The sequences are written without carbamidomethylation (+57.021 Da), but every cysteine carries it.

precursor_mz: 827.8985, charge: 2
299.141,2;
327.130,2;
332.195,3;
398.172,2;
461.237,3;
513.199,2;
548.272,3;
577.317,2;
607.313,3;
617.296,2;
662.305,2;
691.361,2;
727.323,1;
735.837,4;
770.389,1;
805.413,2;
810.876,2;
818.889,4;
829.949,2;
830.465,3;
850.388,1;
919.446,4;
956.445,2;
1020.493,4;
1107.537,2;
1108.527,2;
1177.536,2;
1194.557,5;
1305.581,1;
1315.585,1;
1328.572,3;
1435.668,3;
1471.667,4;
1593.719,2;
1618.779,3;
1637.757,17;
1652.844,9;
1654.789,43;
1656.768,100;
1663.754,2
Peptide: ALFESSTNNNK(hib)DTK
Confidence: 0.85
Not ruled out: another sequence or form - 0.15
Mods: hydroxyisobutyrylation on K11
Theoretical neutral mass: 1653.7846 Da
Error: -1.3 ppm
Order not shown by the fragments: A1-L2, K11-K14
Explained peaks: precursor (1654.789), y10 (1194.557), y12^2 (735.837), y7 (919.446), precursor-18^2 (818.889), y8 (1020.493), b4 (461.237), b3 (332.195), b5 (548.272), y5 (691.361), y10-17 (1177.536), y4 (577.317), y6 (805.413), y9 (1107.537), y11^2 (662.305), b6-18 (617.296), y11-18 (1305.581), b8 (850.388), y12-17^2 (727.323)

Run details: Sampled organism(s): Mus musculus. Protein digestion was performed with trypsin. Instrument: timsTOF Pro. These are deconvoluted peaks, so an ion of higher charge, the precursor included, can appear at its 1+ m/z.